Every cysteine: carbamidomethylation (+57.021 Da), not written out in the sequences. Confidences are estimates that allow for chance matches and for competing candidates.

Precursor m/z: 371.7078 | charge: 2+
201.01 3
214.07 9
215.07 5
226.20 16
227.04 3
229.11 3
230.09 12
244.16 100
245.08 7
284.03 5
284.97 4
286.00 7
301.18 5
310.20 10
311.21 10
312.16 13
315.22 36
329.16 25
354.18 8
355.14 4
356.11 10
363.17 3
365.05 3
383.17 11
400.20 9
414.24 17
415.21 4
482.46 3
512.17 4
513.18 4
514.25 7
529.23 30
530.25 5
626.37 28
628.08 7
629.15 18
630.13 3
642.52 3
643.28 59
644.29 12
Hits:
1. VNDVAPK (confidence 0.99)
PTMs: none
Elemental formula: C32H55N9O11
Calculated monoisotopic mass: 741.4021 Da
Matched intensity: 73%
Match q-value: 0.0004
Organism: Bacillus subtilis
Neutral mass: 741.401 Da
Ions assigned:
y2	244.16
y6	643.28
y3	315.22
y5	529.23
y6-NH3	626.37
b3	329.16
y4	414.24
y2-H2O	226.20
b3-NH3	312.16
y6+i	644.29
b3-H2O	311.21
b2	214.07
a4	400.20
a3	301.18
y5+i	530.25
y4+i	415.21
y5-NH3	512.17

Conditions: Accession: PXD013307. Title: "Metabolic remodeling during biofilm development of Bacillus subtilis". The sample analysed here came from Bacillus subtilis subsp. subtilis NCIB 3610 = ATCC 6051 = DSM 10. Sample conditions: strain: NCIB 3610; material: pellicle biofilm cells; time: 28 h. The protease here was trypsin. Fragmentation: HCD. Fragment tolerance: 0.5 m/z.